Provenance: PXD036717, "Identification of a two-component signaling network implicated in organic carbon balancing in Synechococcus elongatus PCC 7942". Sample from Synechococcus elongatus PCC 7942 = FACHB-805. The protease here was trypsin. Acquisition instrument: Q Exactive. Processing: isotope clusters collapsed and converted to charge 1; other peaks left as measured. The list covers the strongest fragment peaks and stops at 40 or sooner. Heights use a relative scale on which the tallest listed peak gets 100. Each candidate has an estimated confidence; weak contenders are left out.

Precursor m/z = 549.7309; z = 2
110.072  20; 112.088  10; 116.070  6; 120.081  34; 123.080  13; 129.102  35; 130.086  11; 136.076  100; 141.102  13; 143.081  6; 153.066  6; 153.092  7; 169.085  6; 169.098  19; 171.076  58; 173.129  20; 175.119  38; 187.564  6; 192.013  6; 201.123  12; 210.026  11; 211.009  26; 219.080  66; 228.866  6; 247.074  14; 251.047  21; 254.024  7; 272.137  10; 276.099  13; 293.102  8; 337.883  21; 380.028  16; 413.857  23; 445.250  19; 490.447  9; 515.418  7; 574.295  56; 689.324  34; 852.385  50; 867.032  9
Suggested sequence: DMYDEGVNR - 99%
Modifications: none | Elemental formula: C44H67N13O18S | Calculated mass: 1097.4448 Da | Matched intensity: 47% | Backbone bonds with an ion: 5 of 8 | Order not shown by the fragments: D1-M2, G6-N8
Identified fragments: 112.088 R-NH3 immonium | 136.076 Y immonium | 175.119 y1 | 219.080 a2 | 247.074 b2 | 272.137 y2-NH3 | 445.250 y4 | 574.295 y5 | 689.324 y6 | 852.385 y7